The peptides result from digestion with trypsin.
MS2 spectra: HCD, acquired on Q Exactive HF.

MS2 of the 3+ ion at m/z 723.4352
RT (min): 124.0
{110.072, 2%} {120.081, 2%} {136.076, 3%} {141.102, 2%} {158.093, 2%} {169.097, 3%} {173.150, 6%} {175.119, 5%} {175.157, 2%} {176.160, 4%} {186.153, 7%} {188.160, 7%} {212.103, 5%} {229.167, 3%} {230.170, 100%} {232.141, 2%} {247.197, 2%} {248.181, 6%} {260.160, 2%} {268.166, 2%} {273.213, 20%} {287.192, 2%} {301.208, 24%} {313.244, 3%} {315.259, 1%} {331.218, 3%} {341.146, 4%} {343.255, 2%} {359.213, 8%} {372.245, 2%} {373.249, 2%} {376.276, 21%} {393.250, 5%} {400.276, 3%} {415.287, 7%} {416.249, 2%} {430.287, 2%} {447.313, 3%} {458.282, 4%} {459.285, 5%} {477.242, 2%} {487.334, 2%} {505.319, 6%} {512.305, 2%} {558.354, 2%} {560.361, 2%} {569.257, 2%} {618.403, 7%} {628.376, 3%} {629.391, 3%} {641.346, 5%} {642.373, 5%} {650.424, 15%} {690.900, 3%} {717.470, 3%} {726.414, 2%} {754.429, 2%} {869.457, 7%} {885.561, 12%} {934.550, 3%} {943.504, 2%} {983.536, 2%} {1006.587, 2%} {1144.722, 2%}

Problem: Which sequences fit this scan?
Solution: [+229.1629]-APNEIDGK[+229.1629]PAVLEK[+229.1629], probability 99%

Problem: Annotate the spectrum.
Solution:
230.170: cleaved tag
268.166: int PAV
273.213: a1
301.208: b1
341.146: int PNE
376.276: y1
505.319: y2
512.305: b3
569.257: int PNEID
618.403: y3
641.346: b4
642.373: b8++
650.424: y8++
690.900: b9++
717.470: y4
726.414: b10++
754.429: b5
869.457: b6
885.561: y6
934.550: y13++